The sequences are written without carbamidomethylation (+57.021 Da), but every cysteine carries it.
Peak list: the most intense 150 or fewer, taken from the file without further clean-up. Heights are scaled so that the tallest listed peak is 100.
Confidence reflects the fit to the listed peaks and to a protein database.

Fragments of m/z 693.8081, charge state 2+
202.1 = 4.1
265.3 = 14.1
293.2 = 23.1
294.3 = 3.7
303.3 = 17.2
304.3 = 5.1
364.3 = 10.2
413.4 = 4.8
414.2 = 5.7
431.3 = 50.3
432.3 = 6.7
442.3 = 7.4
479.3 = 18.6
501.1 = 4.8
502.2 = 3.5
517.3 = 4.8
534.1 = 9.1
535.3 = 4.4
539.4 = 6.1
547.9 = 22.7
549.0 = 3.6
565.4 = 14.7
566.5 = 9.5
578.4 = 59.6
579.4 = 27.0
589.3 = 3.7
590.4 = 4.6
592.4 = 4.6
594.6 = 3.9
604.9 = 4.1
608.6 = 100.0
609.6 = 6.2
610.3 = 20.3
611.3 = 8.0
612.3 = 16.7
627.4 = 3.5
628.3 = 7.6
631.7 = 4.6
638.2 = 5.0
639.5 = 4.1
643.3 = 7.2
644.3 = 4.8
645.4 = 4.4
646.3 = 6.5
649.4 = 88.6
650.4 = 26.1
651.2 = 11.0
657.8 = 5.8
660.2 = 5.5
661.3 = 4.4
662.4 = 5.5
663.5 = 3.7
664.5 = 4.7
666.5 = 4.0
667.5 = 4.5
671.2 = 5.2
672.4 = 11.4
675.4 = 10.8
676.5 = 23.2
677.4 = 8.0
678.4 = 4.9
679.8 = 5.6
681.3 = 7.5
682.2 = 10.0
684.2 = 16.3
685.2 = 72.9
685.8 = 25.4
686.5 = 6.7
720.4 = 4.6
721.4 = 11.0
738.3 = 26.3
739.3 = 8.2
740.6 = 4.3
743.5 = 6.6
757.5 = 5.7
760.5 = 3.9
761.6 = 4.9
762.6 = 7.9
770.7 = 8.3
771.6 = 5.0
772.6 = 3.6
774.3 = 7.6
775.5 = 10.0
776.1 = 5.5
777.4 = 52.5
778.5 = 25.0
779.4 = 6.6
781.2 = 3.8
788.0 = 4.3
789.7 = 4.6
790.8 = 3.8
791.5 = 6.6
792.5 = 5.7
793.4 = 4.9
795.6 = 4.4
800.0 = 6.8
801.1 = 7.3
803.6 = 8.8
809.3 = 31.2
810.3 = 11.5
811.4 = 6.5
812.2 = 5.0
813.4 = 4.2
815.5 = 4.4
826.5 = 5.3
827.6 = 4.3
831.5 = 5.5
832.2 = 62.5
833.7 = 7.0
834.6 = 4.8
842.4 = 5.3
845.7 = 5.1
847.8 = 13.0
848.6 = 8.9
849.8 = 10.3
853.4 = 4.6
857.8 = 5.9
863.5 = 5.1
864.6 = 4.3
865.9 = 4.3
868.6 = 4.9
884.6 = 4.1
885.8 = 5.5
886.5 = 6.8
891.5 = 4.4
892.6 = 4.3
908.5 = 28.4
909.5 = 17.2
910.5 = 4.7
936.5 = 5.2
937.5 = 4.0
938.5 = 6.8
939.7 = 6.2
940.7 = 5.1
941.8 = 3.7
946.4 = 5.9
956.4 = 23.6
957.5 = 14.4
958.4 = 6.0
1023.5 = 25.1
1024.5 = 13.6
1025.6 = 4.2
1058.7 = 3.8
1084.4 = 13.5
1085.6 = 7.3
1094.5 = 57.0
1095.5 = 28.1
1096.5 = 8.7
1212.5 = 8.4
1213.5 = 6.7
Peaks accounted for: 303.3 = y_2 +QR, 431.3 = y_3 +Q, 578.4 = y_4 +F, 649.4 = y_5 +A, 777.4 = y_6 +Q, 908.5 = y_7 +M, 1023.5 = y_8 +D, 1094.5 = y_9 +A, 547.9 = y_9++, 612.3 = y_10++ +E, 293.2 = b_2 +YE, 364.3 = b_3 +A, 479.3 = b_4 +D, 610.3 = b_5 +M, 738.3 = b_6 +Q, 809.3 = b_7 +A, 956.4 = b_8 +F, 1084.4 = b_9 +Q, 1212.5 = b_10 +Q, 414.2 = y_3-NH3, 721.4 = b_6-NH3, 265.3 = a_2, 685.2 = prec-H2O++, 432.3 = y_3 iso1, 579.4 = y_4 iso1, 611.3 = b_5 iso1, 650.4 = y_5 iso1, 739.3 = b_6 iso1, 778.5 = y_6 iso1, 810.3 = b_7 iso1, 909.5 = y_7 iso1, 957.5 = b_8 iso1, 1024.5 = y_8 iso1, 1085.6 = b_9 iso1, 1095.5 = y_9 iso1, 1213.5 = b_10 iso1
Interpretation: YEADMQAFQQR [0.99]
Modified residues: none
Elemental formula: C59H87N17O20S
Theoretical neutral mass: 1385.6034 Da
Precursor error: -1.3 ppm
Share of listed intensity explained: 51%
Bonds covered: 10 of 10
Order taken from the database: none

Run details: Sample: Magallana gigas. Sample details: material: gill mitochondria; extract: phosphoprotein-enriched mitochondrial proteins. Peptides were produced with trypsin as the protease. Fragment tolerance: 0.5 m/z.